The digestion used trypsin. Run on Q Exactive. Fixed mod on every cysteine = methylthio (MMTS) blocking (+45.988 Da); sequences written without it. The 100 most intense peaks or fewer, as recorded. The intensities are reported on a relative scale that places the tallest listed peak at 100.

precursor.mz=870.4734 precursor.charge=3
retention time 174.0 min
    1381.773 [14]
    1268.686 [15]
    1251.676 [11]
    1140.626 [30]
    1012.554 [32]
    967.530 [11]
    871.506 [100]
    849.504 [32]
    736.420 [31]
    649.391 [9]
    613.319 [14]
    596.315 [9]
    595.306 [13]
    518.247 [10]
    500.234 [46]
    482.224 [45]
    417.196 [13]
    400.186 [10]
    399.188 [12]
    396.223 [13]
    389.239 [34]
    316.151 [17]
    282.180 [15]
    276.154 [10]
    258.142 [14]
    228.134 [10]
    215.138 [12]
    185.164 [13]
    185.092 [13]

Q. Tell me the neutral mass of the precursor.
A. First m/z − 1.00728, then × 3: 2608.398 Da.

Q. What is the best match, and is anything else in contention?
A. SDITTIPALNTTLQQYLSFILEK (confident, 99%)

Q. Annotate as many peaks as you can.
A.
  276.154 y2
  389.239 y3
  649.391 y5
  736.420 y6
  849.504 y7
  1140.626 y9
  1268.686 y10
  1381.773 y11
  316.151 b3
  417.196 b4
  518.247 b5
  258.142 y2-H2O
  399.188 b4-H2O
  500.234 b5-H2O
  613.319 b6-H2O
  215.138 internal IT
  228.134 internal LN
  282.180 internal IPA
  396.223 internal PALN

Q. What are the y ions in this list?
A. y2, y3, y5, y6, y7, y9, y10 and y11.

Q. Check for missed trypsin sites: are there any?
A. Count: 0.